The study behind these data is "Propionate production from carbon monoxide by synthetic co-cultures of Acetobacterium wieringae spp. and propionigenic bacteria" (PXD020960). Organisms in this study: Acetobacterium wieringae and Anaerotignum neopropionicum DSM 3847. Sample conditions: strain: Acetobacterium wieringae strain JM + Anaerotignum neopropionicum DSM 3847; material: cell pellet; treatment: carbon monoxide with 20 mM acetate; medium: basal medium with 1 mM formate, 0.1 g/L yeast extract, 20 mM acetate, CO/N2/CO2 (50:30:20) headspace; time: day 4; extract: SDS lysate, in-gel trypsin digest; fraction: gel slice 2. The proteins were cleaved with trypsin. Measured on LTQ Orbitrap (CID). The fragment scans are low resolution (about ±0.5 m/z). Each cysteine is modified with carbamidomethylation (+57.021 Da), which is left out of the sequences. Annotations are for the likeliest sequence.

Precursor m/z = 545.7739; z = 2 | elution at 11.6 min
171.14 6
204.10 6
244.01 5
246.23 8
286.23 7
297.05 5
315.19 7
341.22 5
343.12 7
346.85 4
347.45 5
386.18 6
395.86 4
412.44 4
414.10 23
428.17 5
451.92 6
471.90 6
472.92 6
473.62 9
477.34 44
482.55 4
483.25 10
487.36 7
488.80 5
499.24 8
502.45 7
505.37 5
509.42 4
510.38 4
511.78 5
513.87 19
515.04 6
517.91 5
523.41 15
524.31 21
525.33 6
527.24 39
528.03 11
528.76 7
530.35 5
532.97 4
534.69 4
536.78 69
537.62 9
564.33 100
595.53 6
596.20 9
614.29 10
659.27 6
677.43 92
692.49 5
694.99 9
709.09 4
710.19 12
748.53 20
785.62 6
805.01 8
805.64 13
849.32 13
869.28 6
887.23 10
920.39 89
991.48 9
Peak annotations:
y2 +GK: 204.10
y5 +GSE: 477.34
y6 +S: 564.33
y7 +L: 677.43
y8 +A: 748.53
y9 +G: 805.64
y10 +D: 920.39
y11 +A: 991.48
b2 +VA: 171.14
b3 +D: 286.23
b4 +G: 343.12
b5 +A: 414.10
b6 +L: 527.24
b7 +S: 614.29
b10 +GSE: 887.23
y7-H2O: 659.27
b7-H2O: 596.20
b10-H2O: 869.28
a5: 386.18
a6: 499.24
precursor-H2O++: 536.78
Sequences that fit:
  VADGALSGSEGK [0.99]
Modified residues: none | Elemental formula: C44H75N13O19 | Mass error: +2.8 ppm | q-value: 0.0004